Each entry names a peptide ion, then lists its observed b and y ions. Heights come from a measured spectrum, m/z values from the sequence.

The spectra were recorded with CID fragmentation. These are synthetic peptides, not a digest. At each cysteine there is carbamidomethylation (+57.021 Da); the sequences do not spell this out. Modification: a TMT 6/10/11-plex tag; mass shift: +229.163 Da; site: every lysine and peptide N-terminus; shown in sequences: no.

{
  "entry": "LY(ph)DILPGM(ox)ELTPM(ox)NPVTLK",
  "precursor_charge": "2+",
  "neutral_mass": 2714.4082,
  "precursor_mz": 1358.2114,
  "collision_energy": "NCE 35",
  "peakList": [[376.276, 20, "y1"], [489.360, 40, "y2"], [586.284, 30, "b2"], [590.407, 120, "y3"], [689.476, 20, "y4"], [701.311, 460, "b3"], [744.421, 20, "y11^2"], [786.529, 210, "y5"], [814.395, 340, "b4"], [817.938, 20, "y12^2"], [846.449, 40, "y13^2"], [894.975, 30, "y14^2"], [900.572, 90, "y6"], [927.479, 999, "b5"], [951.518, 20, "y15^2"], [1024.532, 80, "b6"], [1047.607, 60, "y7"], [1065.573, 20, "y17^2"], [1081.553, 120, "b7"], [1144.660, 549, "y8"], [1187.088, 120, "y18^2"], [1228.589, 150, "b8"], [1245.707, 300, "y9"], [1358.792, 10, "y10"], [1470.715, 150, "b10"], [1487.834, 110, "y11"], [1571.763, 70, "b11"], [1634.870, 50, "y12"], [1691.891, 40, "y13"], [1788.944, 529, "y14"], [1815.851, 50, "b13"], [1902.028, 60, "y15"], [1929.894, 40, "b14"]]
}

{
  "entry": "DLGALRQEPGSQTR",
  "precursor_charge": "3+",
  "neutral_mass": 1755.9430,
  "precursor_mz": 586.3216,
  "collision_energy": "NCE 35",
  "peakList": [[175.119, 20, "y1"], [276.167, 10, "y2"], [323.169, 50, "y6^2"], [345.197, 180, "b1"], [387.691, 10, "y7^2"], [404.225, 10, "y3"], [428.266, 240, "b6^2"], [458.281, 40, "b2"], [491.257, 30, "y4"], [492.295, 120, "b7^2"], [515.303, 160, "b3"], [529.771, 30, "y9^2"], [548.279, 90, "y5"], [556.817, 999, "b8^2"], [605.343, 30, "b9^2"], [621.831, 10, "y11^2"], [633.854, 110, "b10^2"], [645.331, 839, "y6"], [650.342, 70, "y12^2"], [677.370, 130, "b11^2"], [699.424, 150, "b5"], [706.884, 619, "y13^2"], [741.399, 260, "b12^2"], [774.374, 90, "y7"], [791.923, 130, "b13^2"], [855.525, 10, "b6"], [902.433, 100, "y8"], [1112.626, 10, "b8"]]
}

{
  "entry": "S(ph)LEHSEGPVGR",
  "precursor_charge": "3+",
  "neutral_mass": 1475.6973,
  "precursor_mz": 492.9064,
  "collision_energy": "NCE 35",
  "peakList": [[175.119, 110, "y1"], [214.634, 30, "y4^2"], [232.140, 50, "y2"], [331.209, 60, "y3"], [351.182, 60, "y7^2"], [388.681, 929, "b4^2"], [397.169, 140, "b1"], [419.712, 519, "y8^2"], [428.262, 300, "y4"], [432.197, 420, "b5^2"], [484.233, 60, "y9^2"], [485.283, 619, "y5"], [496.718, 10, "b6^2"], [510.253, 20, "b2"], [525.229, 260, "b7^2"], [540.775, 90, "y10^2"], [573.755, 30, "b8^2"], [614.326, 569, "y6"], [623.289, 80, "b9^2"], [639.295, 410, "b3"], [651.800, 100, "b10^2"], [701.358, 999, "y7"], [776.354, 90, "b4"], [838.417, 10, "y8"]]
}

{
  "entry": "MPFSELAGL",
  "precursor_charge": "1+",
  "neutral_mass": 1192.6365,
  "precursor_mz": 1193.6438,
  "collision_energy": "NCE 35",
  "peakList": [[361.211, 80, "b1"], [458.263, 10, "b2"], [589.319, 10, "y6"], [605.332, 60, "b3"], [692.364, 70, "b4"], [821.406, 500, "b5"], [833.440, 370, "y8"], [934.491, 629, "b6"], [1005.528, 999, "b7"], [1062.549, 480, "b8"]]
}